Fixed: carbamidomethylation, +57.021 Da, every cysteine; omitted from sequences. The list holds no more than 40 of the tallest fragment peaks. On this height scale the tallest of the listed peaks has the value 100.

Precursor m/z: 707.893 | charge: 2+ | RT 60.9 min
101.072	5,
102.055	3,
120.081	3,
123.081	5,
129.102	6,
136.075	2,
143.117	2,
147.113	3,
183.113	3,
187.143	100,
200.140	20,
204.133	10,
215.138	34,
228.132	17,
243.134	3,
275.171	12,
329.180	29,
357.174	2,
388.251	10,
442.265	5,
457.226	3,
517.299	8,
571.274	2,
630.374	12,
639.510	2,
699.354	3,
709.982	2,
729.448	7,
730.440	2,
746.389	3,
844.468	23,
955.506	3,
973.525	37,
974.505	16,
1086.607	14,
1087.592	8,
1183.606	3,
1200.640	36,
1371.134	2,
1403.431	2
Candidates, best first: {"TLNLEDVIELAGK": "firm, 99%"}
Elemental formula: C62H107N15O22
Theoretical neutral mass: 1413.7715 Da
Matched intensity: 87%
Backbone bonds with an ion: 11 of 12
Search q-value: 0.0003
Source protein: Tyrosine--tRNA ligase 2 (tyrS2, P25151)
Taxon: Bacillus subtilis
Fragment matches:
* 147.11 = y1
* 204.13 = y2
* 275.17 = y3
* 388.25 = y4
* 517.30 = y5
* 630.37 = y6
* 729.45 = y7
* 844.47 = y8
* 973.53 = y9
* 1086.61 = y10
* 1200.64 = y11
* 215.14 = b2
* 329.18 = b3
* 442.27 = b4
* 129.10 = y1-18
* 955.51 = y9-18
* 1183.61 = y11-17
* 187.14 = a2
* 200.14 = int LN-28
* 228.13 = int LN
* 243.13 = int LE
* 357.17 = int NLE
* 457.23 = int LEDV
* 102.06 = immonium E

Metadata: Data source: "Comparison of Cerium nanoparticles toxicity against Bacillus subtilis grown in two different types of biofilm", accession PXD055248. The sample material stems from Bacillus subtilis. Conditions of this sample: strain: NCIB3610. Enzyme: trypsin. Spectra from Q Exactive.